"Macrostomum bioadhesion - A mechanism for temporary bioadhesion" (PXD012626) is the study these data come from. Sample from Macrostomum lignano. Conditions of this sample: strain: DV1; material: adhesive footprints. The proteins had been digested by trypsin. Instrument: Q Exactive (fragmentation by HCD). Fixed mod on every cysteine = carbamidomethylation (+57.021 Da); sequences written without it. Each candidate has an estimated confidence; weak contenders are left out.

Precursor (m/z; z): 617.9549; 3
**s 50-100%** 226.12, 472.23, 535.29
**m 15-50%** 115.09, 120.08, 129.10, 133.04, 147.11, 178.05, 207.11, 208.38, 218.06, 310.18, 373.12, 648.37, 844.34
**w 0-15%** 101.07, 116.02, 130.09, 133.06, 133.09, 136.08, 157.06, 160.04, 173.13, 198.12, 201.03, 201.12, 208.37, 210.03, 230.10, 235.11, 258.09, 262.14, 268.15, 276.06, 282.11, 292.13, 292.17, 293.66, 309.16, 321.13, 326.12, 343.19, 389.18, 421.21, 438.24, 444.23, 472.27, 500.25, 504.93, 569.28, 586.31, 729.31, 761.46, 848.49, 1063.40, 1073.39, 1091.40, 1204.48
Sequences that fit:
* RWEPCDCSLIPQYK	high
Mods: only the fixed ones
Formula: C81H122N22O24S2
Calculated monoisotopic mass: 1850.8444 Da
Explained intensity: 66%
Backbone bonds with an ion: 12 of 13
Measured neutral mass: 1850.843 Da
Peak annotations: {"y4": 535.29, "b3": 472.23, "int. PQ": 226.12, "y2": 310.18, "imm(C(cam))": 133.04, "y1-H2O": 129.10, "y5": 648.37, "int. PCD": 373.12, "y1": 147.11, "b6": 844.34, "imm(Y)": 136.08, "int. PQY": 389.18, "y1-NH3": 130.09, "int. SL-CO": 173.13, "y7": 848.49, "a3": 444.23, "int. SL": 201.12, "b2": 343.19, "b5": 729.31, "b8-H2O": 1073.39, "int. PQ-CO": 198.12, "y4^2+": 268.15, "int. PC-CO": 230.10, "imm(Q)": 101.07, "b9": 1204.48, "y3-NH3": 421.21, "int. QY": 292.13, "b4": 569.28, "b8": 1091.40, "int. CD": 276.06, "y6": 761.46, "int. PC": 258.09, "y3": 438.24, "y2-H2O": 292.17}